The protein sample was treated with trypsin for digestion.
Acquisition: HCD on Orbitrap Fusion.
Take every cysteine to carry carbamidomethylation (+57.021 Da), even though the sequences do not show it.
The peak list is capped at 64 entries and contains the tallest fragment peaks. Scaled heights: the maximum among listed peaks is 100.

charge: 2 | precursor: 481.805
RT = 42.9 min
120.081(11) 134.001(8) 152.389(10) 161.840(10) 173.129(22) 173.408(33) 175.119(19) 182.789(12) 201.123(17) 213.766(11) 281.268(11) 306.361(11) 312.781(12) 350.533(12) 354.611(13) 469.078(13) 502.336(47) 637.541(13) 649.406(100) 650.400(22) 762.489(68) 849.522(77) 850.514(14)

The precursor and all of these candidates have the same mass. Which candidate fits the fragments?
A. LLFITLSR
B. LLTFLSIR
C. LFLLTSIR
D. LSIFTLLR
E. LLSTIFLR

The answer is D.

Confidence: 99%
Fragment annotation: imm(F) = 120.081 | a2 = 173.129 | y1 = 175.119 | b2 = 201.123 | y4 = 502.336 | y5 = 649.406 | y6 = 762.489 | y7 = 849.522